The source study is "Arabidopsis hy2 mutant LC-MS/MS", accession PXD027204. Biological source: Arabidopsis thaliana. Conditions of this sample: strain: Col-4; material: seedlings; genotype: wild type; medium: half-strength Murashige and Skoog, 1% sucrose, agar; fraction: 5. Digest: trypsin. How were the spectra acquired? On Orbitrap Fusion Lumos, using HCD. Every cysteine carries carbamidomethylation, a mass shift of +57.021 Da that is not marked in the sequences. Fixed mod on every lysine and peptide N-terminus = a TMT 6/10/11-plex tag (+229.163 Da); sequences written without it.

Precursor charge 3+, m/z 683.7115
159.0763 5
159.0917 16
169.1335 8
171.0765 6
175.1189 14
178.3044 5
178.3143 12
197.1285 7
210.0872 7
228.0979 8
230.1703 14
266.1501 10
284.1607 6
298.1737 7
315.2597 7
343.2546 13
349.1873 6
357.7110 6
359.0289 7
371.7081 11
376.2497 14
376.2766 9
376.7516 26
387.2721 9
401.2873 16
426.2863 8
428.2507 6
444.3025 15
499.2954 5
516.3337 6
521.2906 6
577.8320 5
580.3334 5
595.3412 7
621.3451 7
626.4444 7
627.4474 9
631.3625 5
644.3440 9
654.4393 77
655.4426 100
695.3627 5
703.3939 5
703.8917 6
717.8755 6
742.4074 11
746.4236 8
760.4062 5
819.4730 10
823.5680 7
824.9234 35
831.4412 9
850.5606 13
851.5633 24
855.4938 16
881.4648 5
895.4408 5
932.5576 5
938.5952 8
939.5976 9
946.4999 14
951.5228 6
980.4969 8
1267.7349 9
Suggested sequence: LEGDRESTLGFVDLLR
Chance of being right: 0.99
Mods: only the fixed ones
Chemical formula: C87[13C]4H150N23[15N]O29
Explained intensity: 21%
Precursor neutral mass: 2048.113 Da
Matched peaks:
- 175.1189: y1
- 401.2873: y3
- 819.4730: y7
- 932.5576: y8
- 703.3939: y12^2
- 343.2546: b1
- 644.3440: b4
- 717.8755: b11^2
- 824.9234: b13^2
- 881.4648: b14^2
- 315.2597: a1
- 444.3025: a2
- 230.1703: cleaved tag
- 703.8917: y12^2 iso1